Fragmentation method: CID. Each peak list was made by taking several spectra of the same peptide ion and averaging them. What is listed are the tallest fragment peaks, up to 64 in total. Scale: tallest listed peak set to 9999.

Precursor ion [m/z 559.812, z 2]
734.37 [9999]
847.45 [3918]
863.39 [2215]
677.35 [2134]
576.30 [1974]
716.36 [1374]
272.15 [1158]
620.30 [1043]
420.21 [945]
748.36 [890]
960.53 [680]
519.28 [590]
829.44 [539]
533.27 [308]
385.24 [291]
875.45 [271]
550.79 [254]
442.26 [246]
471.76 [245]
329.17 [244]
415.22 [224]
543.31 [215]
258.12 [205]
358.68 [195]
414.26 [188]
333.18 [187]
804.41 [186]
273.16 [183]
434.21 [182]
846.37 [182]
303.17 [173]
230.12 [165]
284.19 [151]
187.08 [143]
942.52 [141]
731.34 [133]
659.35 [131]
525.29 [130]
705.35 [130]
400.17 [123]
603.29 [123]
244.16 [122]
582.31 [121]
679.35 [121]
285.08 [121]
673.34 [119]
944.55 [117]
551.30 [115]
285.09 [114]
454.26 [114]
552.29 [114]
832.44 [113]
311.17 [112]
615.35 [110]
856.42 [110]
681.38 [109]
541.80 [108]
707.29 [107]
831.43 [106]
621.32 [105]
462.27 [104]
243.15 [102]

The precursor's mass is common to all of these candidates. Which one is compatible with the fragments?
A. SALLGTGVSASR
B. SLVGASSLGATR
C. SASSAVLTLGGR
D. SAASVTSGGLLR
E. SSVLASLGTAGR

A

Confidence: almost certain, 99%
Peak annotations: a(3) 244.16, b(3) 272.15, b(3) iso1 273.16, LLG internal 284.19, LGTG internal 329.17, y(3) 333.18, y(8)-H2O++ 358.68, b(4) 385.24, a(5) 414.26, y(9)-H2O++ 415.22, y(4) 420.21, b(5) 442.26, y(10)-H2O++ 471.76, y(5) 519.28, b(6)-H2O 525.29, b(6) 543.31, precursor-H2O++ 550.79, y(6) 576.30, b(7)-H2O 582.31, y(7)-H2O 659.35, y(7) 677.35, b(8)-H2O 681.38, y(8)-H2O 716.36, y(8) 734.37, y(9)-H2O 829.44, y(9) 847.45, y(10)-H2O 942.52, y(10) 960.53